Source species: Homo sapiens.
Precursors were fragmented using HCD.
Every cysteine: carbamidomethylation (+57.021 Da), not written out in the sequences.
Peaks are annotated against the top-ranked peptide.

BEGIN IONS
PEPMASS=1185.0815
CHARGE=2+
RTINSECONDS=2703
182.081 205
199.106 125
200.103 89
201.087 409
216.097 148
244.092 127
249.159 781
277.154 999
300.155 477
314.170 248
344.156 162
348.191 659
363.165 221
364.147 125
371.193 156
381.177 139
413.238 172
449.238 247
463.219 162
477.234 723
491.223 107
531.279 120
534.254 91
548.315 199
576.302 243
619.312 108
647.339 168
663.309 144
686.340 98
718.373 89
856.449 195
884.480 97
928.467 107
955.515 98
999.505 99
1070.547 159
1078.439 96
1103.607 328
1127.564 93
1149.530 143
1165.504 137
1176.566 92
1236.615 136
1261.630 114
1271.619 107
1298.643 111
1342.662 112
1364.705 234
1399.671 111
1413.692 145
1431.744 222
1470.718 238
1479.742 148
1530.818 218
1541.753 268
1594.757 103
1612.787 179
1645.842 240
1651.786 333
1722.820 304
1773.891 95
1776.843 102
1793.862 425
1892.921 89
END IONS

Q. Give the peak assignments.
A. 182.081: y1 +Y | 381.177: y3 +QA | 1236.615: y11 | 1364.705: y12 +K | 1479.742: y13 +D | 1594.757: y14 +D | 1651.786: y15 +G | 1722.820: y16 +A | 1793.862: y17 +A | 1892.921: y18 +V | 277.154: b2 +YL | 348.191: b3 +A | 477.234: b4 +E | 576.302: b5 +V | 647.339: b6 +A | 718.373: b7 +A | 1261.630: b12 | 1431.744: b14 +GI | 1530.818: b15 +V | 1645.842: b16 +D | 1773.891: b17 +Q | 363.165: y3-H2O | 364.147: y3-NH3 | 491.223: y4-H2O | 1776.843: y17-NH3 | 249.159: a2 | 449.238: a4 | 1176.566: parent-NH3²⁺ | 200.103: int. QA | 201.087: int. AE | 216.097: int. QS | 244.092: int. DQ | 300.155: int. AEV | 314.170: int. LAE | 344.156: int. QSQ | 371.193: int. AEVA | 413.238: int. LAEV

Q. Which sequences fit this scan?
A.
1. YLAEVAAGDDKKGIVDQSQQAY, confident, 99%

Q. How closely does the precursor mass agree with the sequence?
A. m/z (calc) = 1185.0846; error = -2.6 ppm.

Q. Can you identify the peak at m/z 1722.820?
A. For m/z 1722.820, the assignment is y16: the last 16 residues (AGDDKKGIVDQSQQAY), charge 1+.

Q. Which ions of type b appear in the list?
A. b2, b3, b4, b5, b6, b7, b12, b14, b15, b16 and b17.